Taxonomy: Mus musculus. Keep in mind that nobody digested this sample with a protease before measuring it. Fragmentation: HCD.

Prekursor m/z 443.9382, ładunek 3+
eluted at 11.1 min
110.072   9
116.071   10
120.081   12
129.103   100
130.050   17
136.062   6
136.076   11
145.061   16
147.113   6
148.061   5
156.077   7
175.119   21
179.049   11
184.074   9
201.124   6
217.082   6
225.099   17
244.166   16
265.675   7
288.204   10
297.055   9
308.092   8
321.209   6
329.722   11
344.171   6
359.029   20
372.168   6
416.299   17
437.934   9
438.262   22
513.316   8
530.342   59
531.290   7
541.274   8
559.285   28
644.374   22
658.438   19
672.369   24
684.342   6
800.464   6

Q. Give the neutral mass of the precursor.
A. Multiplying (m/z − 1.00728) by 3 gives a neutral mass of 1328.793 Da.

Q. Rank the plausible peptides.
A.
- REVSSLKNKLR (confidence 99%)

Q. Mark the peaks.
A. y1 175.119; internal SL 201.124; y4++ 265.675; y2 288.204; y5-NH3++ 321.209; y5++ 329.722; y3 416.299; precursor-H2O+++ 437.934; precursor-NH3+++ 438.262; y4-NH3 513.316; y4 530.342; a5 531.290; b5-H2O 541.274; b5 559.285; a6 644.374; y5 658.438; b6 672.369; b7 800.464

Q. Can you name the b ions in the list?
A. b5, b6 and b7.

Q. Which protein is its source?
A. Myosin-9 (Myh9, Q8VDD5), residues 1912 to 1922.

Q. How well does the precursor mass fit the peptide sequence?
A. The expected m/z is 443.9369, making the error +3.0 ppm.

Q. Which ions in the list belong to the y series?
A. y1, y2, y3, y4 and y5.